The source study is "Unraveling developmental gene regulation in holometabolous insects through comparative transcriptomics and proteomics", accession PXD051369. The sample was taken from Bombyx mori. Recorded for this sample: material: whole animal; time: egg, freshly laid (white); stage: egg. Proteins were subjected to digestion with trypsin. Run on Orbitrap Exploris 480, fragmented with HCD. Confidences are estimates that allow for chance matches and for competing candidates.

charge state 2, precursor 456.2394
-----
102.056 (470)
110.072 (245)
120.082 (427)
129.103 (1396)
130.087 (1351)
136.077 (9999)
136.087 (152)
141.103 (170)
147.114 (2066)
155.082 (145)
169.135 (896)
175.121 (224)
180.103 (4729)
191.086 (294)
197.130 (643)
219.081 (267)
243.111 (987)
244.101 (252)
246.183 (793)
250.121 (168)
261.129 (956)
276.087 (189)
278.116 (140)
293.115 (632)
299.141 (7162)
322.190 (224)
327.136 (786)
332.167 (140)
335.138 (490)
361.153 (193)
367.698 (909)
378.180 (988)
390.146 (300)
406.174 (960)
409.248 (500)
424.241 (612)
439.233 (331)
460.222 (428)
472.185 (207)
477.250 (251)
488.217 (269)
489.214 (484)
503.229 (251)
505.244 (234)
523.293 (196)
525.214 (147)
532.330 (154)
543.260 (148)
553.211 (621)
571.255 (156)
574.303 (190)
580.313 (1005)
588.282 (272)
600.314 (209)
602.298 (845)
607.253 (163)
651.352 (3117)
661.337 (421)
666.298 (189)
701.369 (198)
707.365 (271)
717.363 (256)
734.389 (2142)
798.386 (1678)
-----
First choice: IM[+15.9949]AGNYVK (high, 99%)
Modified residues: oxidation on M2
Molecular formula: C40H66N10O12S
Calculated mass: 910.4582 Da
Precursor error: +6.6 ppm
Explained intensity: 56%
Cleavages seen: 7 of 7
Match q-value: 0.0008
Observed mass: 910.464 Da
Cleavage: one end was not made by the enzyme
Identified fragments:
- y1-H2O, 129.103
- y1-NH3, 130.087
- imm. Y, 136.077
- y1, 147.114
- b2-CH4SO, 197.130
- internal AGN, 243.111
- y2, 246.183
- b2, 261.129
- b3, 332.167
- internal GNY, 335.138
- internal M[+15.9949]AGN, 390.146
- internal AGNY, 406.174
- y3, 409.248
- p-CH4SO++, 424.241
- b5-CH4SO, 439.233
- b5, 503.229
- y4, 523.293
- y5, 580.313
- b6-CH4SO, 602.298
- y6, 651.352
- b6, 666.298
- b7-CH4SO, 701.369
- y7-CH4SO, 734.389
- y7, 798.386